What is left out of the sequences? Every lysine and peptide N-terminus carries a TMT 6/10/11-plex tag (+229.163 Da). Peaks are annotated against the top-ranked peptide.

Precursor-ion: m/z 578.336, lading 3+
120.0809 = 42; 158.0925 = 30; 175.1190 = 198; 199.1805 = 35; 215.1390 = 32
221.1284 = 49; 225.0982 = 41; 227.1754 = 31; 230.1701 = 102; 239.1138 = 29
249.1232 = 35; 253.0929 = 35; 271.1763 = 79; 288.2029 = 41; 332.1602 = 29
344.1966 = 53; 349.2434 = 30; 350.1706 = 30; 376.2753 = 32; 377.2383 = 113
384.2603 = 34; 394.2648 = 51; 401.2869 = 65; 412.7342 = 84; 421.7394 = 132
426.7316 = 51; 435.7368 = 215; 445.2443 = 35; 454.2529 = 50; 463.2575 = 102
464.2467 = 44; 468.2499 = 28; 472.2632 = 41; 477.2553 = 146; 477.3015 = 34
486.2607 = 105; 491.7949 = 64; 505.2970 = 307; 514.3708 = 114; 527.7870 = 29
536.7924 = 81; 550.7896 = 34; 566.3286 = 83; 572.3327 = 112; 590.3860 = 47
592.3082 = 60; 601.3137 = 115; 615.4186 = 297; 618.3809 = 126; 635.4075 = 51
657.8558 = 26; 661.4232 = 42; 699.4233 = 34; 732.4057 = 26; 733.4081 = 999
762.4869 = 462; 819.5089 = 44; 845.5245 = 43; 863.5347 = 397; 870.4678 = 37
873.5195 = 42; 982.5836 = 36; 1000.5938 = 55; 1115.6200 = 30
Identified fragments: imm. F at 120.0809, y1-NH3 at 158.0925, y1 at 175.1190, internal-LI-CO at 199.1805, internal-TL at 215.1390, internal-TF-CO at 221.1284, internal-DH-CO at 225.0982, internal-LI at 227.1754, whole tag at 230.1701, internal-HT at 239.1138, internal-TF at 249.1232, internal-DH at 253.0929, y2-NH3 at 271.1763, y2 at 288.2029, internal-TFT-H2O at 332.1602, a1 at 349.2434, internal-TFT at 350.1706, b1 at 377.2383, y3-NH3 at 384.2603, y3 at 401.2869, b5-H2O^2 at 426.7316, b5^2 at 435.7368, internal-TFTL at 463.2575, b6-H2O^2 at 477.2553, a2 at 477.3015, b6^2 at 486.2607, y8-H2O^2 at 491.7949, b2 at 505.2970, y4 at 514.3708, b7-H2O^2 at 550.7896, precursor-H2O^3 at 572.3327, a3 at 590.3860, b8-H2O^2 at 601.3137, y5 at 615.4186, b3 at 618.3809, b9-H2O^2 at 657.8558, b4 at 733.4081, y6 at 762.4869, y7-H2O at 845.5245, y7 at 863.5347, b5 at 870.4678, y8-H2O at 982.5836, y8 at 1000.5938, y9 at 1115.6200
Rank 1: FQLDHTFTLIIR
Match probability: 0.99
Molecular formula: C79[13C]4H130N19[15N]O20; Intensity explained: 83%; Backbone bonds with an ion: 11 of 11; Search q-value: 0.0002; Protein: Probable 26S proteasome non-ATPase regulatory subunit 3 (Rpn3, P25161); Organism: Drosophila melanogaster; Order taken from the database: none

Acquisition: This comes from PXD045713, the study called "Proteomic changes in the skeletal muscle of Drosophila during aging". Species: Drosophila melanogaster. Experimental condition: run type: fraction series; strain: w1118; material: thorax (skeletal muscle), male; mixed conditions: age 1 week and 8 weeks; fraction: 13. Proteins were proteolysed with trypsin. Instrument: Orbitrap Fusion; fragmentation: HCD.